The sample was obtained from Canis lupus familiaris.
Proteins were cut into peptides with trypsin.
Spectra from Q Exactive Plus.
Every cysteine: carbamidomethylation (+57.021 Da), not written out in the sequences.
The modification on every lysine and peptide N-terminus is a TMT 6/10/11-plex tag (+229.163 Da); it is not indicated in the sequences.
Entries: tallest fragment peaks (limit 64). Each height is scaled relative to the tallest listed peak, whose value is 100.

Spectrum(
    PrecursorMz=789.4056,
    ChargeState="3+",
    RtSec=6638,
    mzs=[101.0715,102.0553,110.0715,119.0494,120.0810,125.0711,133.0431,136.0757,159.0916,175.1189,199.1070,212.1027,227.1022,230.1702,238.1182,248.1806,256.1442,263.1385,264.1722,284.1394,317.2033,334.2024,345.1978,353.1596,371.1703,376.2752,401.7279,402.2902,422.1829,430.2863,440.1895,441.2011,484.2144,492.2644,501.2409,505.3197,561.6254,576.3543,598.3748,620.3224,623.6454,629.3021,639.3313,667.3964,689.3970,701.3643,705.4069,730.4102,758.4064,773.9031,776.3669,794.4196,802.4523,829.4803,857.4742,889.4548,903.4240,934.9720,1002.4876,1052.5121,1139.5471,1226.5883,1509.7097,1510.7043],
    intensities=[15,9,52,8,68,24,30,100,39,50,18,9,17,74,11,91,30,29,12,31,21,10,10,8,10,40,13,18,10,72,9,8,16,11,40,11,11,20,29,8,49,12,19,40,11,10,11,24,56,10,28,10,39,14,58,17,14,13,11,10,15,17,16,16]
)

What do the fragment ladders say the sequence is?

Neutral precursor mass: 2365.195 Da, from m/z 789.4056 at charge 3+.

y series read C-terminus first; origin at water plus a proton (19.018):
y1 175.1189: +156.1011 = R
y? 501.2409: +326.1220 = perhaps Y + Y
y? 629.3021: +128.0612 = Q
y? 776.3669: +147.0648 = F
y? 889.4548: +113.0879 = L/I
y? 1052.5121: +163.0573 = Y
y? 1139.5471: +87.0350 = S
y? 1226.5883: +87.0412 = S
y? 1509.7097: +283.1214 = possibly P + W (order not shown)
Spacing between the final y ion and MH+: 856.49 = an unassigned stretch

In the b series, reading runs from the N-terminus and begins at a proton (1.007):
b1 317.2033: +316.1960 = S with the terminal +229.16
b2 430.2863: +113.0830 = L/I
b4 598.3748: +168.0885 = possibly A + P (order not shown)
b5 758.4064: +160.0316 = C(+57.02)
b6 857.4742: +99.0678 = V

The steps fix SL<gap 168.0885>CV<gap 283.1214>SSYLFQ<gap 326.1220>R, where a mass stands for residues that they leave open. Read L as L or I.

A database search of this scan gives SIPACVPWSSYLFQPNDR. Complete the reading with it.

Gap 168.0885 -> PA (168.090)
Gap 283.1214 -> PW (283.132)
Gap 326.1220 -> PND (326.123)
The peptide's calculated mass is 2365.173 Da.

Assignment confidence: 0.90
Fragment annotation: y1 at 175.12 | y4 at 501.24 | y5 at 629.30 | y6 at 776.37 | y7 at 889.45 | y8 at 1052.51 | y9 at 1139.55 | y10 at 1226.59 | y12 at 1509.71 | b1 at 317.20 | b2 at 430.29 | b4 at 598.37 | b5 at 758.41 | b6 at 857.47 | y4-NH3 at 484.21 | a2 at 402.29 | a5 at 730.41 | a6 at 829.48 | int(PN) at 212.10 | int(PW-CO) at 256.14 | int(PW) at 284.14 | int(PWS-H2O) at 353.16 | int(PWS) at 371.17 | imm Q at 101.07 | imm F at 120.08 | imm C(cam) at 133.04 | imm Y at 136.08 | imm W at 159.09 | intact tag at 230.17 | y12 isotope at 1510.70